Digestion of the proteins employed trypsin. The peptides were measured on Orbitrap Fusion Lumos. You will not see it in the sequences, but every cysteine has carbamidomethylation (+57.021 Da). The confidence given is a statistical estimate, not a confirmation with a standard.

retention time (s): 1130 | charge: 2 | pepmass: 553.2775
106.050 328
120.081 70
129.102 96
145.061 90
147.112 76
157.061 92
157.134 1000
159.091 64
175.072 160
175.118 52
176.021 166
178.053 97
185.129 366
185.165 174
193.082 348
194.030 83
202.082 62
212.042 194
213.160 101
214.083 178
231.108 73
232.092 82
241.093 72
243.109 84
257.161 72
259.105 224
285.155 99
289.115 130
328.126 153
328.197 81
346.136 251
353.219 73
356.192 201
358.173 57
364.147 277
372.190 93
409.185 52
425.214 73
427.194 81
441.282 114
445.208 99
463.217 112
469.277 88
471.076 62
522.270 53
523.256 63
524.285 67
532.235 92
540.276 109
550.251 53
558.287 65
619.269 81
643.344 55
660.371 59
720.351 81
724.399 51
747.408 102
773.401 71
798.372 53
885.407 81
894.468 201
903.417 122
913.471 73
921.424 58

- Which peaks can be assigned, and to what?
  157.134  a2
185.129  b2
193.082  y2
106.050  y1
364.147  y5
346.136  y5-H2O
259.105  GGGS internal
356.192  b5
175.072  y2-H2O
289.115  y4-H2O
903.417  y12-H2O
441.282  a6
463.217  y6
285.155  IGGG internal
445.208  y6-H2O
532.235  y7-H2O
145.061  GS internal
469.277  b6
232.092  y3-H2O
328.197  a5
619.269  y8-H2O
913.471  b12
202.082  GGS internal
921.424  y12
643.344  b8
550.251  y7
724.399  b9-H2O

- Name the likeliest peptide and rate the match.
  AIGGGLSSVGGGSS
Estimated confidence: 0.99

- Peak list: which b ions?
  b2, b5, b6, b8 and b12.

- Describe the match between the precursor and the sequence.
  The computed m/z is 553.2778; the error is therefore -0.6 ppm.

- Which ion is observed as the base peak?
  m/z: 157.134 | Ion: a2 | Description: the first 2 residues (AI), charge 1+, minus CO